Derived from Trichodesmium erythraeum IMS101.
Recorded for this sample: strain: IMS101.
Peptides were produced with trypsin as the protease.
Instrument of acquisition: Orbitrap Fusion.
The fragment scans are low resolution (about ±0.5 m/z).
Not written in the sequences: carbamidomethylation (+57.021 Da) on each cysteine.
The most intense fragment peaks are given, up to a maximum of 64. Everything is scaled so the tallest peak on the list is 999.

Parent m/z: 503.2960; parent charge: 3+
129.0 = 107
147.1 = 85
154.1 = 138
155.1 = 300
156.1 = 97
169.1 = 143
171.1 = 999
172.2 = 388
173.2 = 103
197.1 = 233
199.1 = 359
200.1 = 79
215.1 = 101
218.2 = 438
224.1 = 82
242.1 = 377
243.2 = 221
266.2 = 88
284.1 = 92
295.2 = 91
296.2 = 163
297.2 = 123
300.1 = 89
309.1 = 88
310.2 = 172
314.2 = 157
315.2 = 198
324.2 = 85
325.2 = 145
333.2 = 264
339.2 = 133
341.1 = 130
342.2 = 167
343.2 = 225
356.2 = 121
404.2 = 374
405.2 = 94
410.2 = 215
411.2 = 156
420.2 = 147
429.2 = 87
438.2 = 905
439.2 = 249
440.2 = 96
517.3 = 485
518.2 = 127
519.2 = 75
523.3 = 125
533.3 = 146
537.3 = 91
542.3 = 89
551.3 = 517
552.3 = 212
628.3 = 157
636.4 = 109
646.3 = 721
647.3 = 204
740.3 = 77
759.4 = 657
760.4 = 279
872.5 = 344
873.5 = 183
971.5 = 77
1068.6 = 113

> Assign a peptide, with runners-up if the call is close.
1. VVPGSPVIIELADAK, 99%

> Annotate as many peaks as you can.
147.1 y1+, 171.1 a2+, 199.1 b2+, 218.2 y2+, 296.2 b3+, 315.2 y3-H2O+, 325.2 a4+, 333.2 y3+, 404.2 y4+, 405.2 y4+ 13C, 517.3 y5+, 518.2 y5+ 13C, 537.3 b6+, 628.3 y6-H2O+, 636.4 b7+, 646.3 y6+, 647.3 y6+ 13C, 759.4 y7+, 760.4 y7+ 13C, 872.5 y8+, 873.5 y8+ 13C, 971.5 y9+, 1068.6 y10+

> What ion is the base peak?
What appears at m/z 171.1 is a2+, namely the first 2 residues (VV), charge 1+, minus CO.

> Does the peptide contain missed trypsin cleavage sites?
Missed sites: 0.

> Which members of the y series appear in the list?
y1, y2, y3, y4, y5, y6, y7, y8, y9 and y10.